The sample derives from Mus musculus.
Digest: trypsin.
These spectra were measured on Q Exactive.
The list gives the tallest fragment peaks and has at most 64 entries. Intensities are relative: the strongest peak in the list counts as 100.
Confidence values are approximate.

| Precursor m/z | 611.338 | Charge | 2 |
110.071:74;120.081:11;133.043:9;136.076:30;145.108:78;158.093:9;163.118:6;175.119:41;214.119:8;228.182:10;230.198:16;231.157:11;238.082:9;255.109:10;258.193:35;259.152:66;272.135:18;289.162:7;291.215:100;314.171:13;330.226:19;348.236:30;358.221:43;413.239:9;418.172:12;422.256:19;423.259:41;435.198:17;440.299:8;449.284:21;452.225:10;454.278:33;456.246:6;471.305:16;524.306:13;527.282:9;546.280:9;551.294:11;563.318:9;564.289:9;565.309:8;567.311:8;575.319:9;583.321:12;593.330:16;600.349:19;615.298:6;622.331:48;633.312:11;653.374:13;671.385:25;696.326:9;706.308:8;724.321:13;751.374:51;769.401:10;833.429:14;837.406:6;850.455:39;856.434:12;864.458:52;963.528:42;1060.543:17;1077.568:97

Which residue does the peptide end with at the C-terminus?
R (arginine).

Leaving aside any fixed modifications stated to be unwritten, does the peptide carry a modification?
Yes - an iTRAQ 4-plex tag on the N-terminus.

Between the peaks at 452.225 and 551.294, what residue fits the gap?
The observed gap, 99.069, agrees with the residue mass of valine (V), 99.068.

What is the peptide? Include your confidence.
[+144.1021]-NVIEAVYNR (very strong, 99%)

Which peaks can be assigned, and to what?
136.076 imm. Y | 145.108 whole tag | 158.093 y1-NH3 | 175.119 y1 | 231.157 a1 | 259.152 b1 | 272.135 y2-NH3 | 289.162 y2 | 314.171 internal IEA | 330.226 a2 | 358.221 b2 | 413.239 internal VIEA | 435.198 y3-NH3 | 452.225 y3 | 454.278 b3-NH3 | 471.305 b3 | 551.294 y4 | 583.321 b4-NH3 | 600.349 b4 | 622.331 y5 | 653.374 b5-H2O | 671.385 b5 | 751.374 y6 | 864.458 y7 | 963.528 y8